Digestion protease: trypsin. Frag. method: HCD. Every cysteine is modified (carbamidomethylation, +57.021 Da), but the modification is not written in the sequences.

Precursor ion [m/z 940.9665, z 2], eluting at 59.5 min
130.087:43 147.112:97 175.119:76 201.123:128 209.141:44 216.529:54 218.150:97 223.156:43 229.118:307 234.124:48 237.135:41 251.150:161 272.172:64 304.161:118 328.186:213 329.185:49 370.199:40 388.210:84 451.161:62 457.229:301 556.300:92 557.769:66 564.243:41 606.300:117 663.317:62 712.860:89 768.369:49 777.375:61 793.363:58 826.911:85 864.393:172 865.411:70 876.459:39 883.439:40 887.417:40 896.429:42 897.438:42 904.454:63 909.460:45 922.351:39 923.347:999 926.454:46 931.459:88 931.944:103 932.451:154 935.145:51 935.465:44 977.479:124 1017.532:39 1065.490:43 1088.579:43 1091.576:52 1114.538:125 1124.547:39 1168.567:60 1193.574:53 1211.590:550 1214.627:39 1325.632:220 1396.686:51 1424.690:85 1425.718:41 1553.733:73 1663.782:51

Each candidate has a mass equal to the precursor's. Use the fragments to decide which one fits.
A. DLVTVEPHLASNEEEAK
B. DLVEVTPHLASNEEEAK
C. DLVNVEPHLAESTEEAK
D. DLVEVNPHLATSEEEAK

Choice D (DLVEVNPHLATSEEEAK).

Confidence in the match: 99%
Assigned peaks:
y1-NH3	130.087
y1	147.112
a2	201.123
y2	218.150
internal HL-CO	223.156
b2	229.118
internal HL	251.150
b3	328.186
y3-H2O	329.185
b4	457.229
b5	556.300
y10++	557.769
y11++	606.300
y12++	663.317
y13++	712.860
y14-H2O++	768.369
y14++	777.375
y7	793.363
y15++	826.911
y8	864.393
a8	876.459
y16++	883.439
b8-NH3	887.417
b8	904.454
precursor-H2O++	931.944
precursor-NH3++	932.451
y9	977.479
b9	1017.532
b10	1088.579
y10	1114.538
y11-H2O	1193.574
y11	1211.590
y12	1325.632
y13	1424.690
y14	1553.733
b15	1663.782